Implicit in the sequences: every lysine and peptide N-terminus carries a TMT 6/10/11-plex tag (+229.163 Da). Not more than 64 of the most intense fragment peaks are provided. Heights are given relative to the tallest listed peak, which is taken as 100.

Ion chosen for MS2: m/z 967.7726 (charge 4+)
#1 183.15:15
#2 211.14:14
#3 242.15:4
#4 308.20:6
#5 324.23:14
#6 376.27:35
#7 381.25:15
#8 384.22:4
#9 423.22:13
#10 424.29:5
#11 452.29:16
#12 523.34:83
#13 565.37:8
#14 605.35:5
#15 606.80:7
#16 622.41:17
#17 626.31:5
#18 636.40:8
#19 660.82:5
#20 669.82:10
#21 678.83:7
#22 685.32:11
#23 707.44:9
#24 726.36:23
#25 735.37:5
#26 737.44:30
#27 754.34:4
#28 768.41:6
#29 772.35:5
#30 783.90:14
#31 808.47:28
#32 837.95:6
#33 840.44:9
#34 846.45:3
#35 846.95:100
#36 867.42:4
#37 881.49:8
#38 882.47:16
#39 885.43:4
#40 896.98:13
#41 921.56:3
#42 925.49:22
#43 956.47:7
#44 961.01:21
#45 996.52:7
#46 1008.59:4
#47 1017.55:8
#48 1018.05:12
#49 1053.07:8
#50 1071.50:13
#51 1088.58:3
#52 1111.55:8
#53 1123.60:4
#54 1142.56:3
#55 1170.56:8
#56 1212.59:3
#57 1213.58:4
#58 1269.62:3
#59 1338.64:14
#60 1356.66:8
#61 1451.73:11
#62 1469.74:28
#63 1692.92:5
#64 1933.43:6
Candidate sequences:
#1 LFDYLDDTGSLPILGAIAAPPIDFDSLADVFK 90%
Modified residues: only the fixed ones | Chemical formula: C176[13C]8H281N35[15N]2O53 | Intensity explained: 67% | Cleavages seen: 18 of 31 | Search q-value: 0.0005
Peak labels:
183.15 → internal-LP-CO
211.14 → internal-LP
242.15 → internal-LGA
308.20 → internal-PPI
324.23 → internal-LPI
376.27 → y1
381.25 → internal-PILG
423.22 → internal-PPID
452.29 → internal-PILGA
523.34 → y2
565.37 → internal-PILGAI
605.35 → b3
622.41 → y3
685.32 → internal-PPIDFD
737.44 → y4
768.41 → b4
808.47 → y5
837.95 → y13-H2O^2
846.95 → y13^2
881.49 → b5
882.47 → y14^2
921.56 → y6
996.52 → b6
1008.59 → y7
1111.55 → b7
1212.59 → b8
1269.62 → b9
1338.64 → b10-H2O
1356.66 → b10
1451.73 → b11-H2O
1469.74 → b11
1692.92 → y13

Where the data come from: Proteins were subjected to digestion with trypsin. Acquired with HCD fragmentation.